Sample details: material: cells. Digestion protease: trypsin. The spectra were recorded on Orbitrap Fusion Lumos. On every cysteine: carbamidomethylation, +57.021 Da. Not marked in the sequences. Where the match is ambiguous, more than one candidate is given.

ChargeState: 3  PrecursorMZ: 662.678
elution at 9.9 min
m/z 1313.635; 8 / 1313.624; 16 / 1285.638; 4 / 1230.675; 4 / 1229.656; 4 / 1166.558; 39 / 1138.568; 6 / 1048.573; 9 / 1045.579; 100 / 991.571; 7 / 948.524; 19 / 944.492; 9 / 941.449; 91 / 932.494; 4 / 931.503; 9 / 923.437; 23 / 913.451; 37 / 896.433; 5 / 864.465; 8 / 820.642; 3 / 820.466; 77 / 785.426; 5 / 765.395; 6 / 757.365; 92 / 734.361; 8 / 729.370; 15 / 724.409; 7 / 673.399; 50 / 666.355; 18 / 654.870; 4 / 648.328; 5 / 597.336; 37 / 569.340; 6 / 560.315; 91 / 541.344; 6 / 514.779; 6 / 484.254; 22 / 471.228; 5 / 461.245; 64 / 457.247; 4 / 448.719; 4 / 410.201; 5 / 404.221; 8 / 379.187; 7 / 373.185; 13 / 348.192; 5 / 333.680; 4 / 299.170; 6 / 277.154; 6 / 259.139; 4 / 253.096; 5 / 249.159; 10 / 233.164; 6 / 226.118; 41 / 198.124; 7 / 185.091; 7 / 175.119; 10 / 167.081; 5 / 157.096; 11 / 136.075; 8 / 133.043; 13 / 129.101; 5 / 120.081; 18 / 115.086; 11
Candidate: RPTELCPSPQFIVGGATR (confidence 99%)
Modifications: only the fixed ones; Share of listed intensity explained: 84%; Cleavages seen: 11 of 17; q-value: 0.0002; Order taken from the database: R1-E4, P7-S8, G15-T17
Assignments:
F immonium: 120.081
internal-VG-CO: 129.101
C(cam) immonium: 133.043
internal-VG: 157.096
internal-PS-H2O: 167.081
y1: 175.119
internal-PS: 185.091
internal-PQ-CO: 198.124
internal-PQ: 226.118
y2-NH3: 259.139
b5²⁺: 299.170
internal-PQF: 373.185
b6²⁺: 379.187
y4: 404.221
internal-PSPQ: 410.201
y5: 461.245
b8²⁺: 471.228
b4: 484.254
y10-NH3²⁺: 514.779
y6: 560.315
a5: 569.340
b5: 597.336
y7: 673.399
a6: 729.370
b6: 757.365
y8: 820.466
a8: 913.451
b8-H2O: 923.437
y9-NH3: 931.503
b8: 941.449
y9: 948.524
y10: 1045.579
a10: 1138.568
b10: 1166.558
y12: 1229.656
a11: 1285.638
b11: 1313.635